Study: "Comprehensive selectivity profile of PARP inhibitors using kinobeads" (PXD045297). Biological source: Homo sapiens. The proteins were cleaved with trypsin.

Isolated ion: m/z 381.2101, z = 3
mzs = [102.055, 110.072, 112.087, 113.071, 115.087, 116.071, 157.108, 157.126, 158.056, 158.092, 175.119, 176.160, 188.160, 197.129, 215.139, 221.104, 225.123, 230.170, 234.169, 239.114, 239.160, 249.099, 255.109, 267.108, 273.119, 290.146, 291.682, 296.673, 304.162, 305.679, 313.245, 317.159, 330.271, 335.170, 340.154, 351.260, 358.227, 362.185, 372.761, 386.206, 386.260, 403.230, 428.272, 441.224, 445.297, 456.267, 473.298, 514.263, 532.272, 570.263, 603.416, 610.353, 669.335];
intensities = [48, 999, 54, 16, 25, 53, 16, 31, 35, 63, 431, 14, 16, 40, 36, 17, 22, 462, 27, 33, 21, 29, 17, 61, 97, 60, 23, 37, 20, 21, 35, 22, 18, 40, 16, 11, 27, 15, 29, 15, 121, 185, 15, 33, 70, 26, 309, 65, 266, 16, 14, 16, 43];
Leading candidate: DK[TMT6plex]HEIDR [99%]
Elemental formula: C45[13C]4H81N14[15N]O16
Calculated monoisotopic mass: 1140.6090 Da
Error: -0.5 ppm
Matched intensity: 74%
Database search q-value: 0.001
Precursor neutral mass: 1140.608 Da
Marked peaks: 102.055 (imm. E), 110.072 (imm. H), 112.087 (imm. R-NH3), 157.108 (y1-H2O), 158.092 (y1-NH3), 175.119 (y1), 230.170 (intact tag), 239.114 (internal HE-CO), 249.099 (internal HE-H2O), 267.108 (internal HE), 273.119 (y2-NH3), 290.146 (y2), 296.673 (b3-H2O++), 305.679 (b3++), 335.170 (y5++), 386.206 (y3-NH3), 403.230 (y3), 445.297 (a2), 456.267 (b2-NH3), 514.263 (y4-H2O), 532.272 (y4), 610.353 (b3), 669.335 (y5)